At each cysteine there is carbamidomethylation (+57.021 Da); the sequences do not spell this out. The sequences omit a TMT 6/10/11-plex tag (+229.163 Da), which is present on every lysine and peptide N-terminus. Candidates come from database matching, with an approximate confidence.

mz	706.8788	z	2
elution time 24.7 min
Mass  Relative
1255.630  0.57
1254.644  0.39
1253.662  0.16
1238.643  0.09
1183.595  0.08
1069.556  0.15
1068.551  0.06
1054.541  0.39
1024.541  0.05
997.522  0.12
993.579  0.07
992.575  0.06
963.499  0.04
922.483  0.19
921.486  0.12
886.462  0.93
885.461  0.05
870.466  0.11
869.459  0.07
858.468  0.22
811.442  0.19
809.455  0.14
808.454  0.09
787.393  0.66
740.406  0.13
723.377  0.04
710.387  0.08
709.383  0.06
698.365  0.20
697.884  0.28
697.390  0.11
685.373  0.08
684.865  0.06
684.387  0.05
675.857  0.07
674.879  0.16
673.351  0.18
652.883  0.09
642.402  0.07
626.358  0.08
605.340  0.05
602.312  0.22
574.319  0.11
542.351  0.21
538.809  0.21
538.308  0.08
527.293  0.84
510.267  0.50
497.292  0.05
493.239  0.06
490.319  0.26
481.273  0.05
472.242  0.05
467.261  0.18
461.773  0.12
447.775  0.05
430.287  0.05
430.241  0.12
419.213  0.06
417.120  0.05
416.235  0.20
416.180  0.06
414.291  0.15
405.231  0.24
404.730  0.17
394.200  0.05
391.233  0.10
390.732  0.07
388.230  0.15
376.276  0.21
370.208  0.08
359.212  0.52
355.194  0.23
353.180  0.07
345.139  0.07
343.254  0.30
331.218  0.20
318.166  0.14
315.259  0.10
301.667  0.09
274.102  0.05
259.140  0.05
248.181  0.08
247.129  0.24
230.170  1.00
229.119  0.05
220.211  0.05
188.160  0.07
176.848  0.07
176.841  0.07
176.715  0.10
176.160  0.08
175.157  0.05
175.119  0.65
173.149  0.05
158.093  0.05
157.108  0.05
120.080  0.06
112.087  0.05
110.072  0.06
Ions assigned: y1 (175.12); y4 (430.24); y5 (527.29); y6 (626.36); y7 (740.41); y8 (811.44); y9 (997.52); y10 (1054.54); b1 (359.21); b2 (416.24); b3 (602.31); b4 (673.35); b5 (787.39); b6 (886.46); b10 (1238.64); y1-H2O (157.11); y1-NH3 (158.09); y2-NH3 (259.14); y5-NH3 (510.27); y7-NH3 (723.38); a1 (331.22); a3 (574.32); a6 (858.47); prec-NH3(2+) (698.37); internal-PPGT (353.18); Imm-R-NH3 (112.09); intact tag (230.17)
Best hit: EGWANVPPGTR - 99%
PTMs: only the fixed ones
Formula: C60[13C]4H98N17[15N]O18
Share of listed intensity explained: 48%
Measured neutral mass: 1411.743 Da
Residues whose order the peaks leave open: P8-T10
Another precursor seems to contribute: LAQYTDNK/2 at m/z 705.90, with y1 (376.28); b2 (414.29); y2 (490.32); b3 (542.35); y5 (869.46); b6 (921.49); y7 (1068.55)

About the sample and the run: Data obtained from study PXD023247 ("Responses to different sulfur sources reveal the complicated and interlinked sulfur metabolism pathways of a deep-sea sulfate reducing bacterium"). The sample was prepared from Oceanidesulfovibrio marinus. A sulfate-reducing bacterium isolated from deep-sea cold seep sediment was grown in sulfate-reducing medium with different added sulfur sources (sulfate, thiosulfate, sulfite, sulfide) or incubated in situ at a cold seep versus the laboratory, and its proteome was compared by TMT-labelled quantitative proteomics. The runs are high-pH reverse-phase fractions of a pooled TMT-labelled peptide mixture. Sample details: run type: fraction series; strain: CS1; material: cells. Protease for the digest: trypsin. The instrument in this experiment was Q Exactive Plus; ions were fragmented by HCD.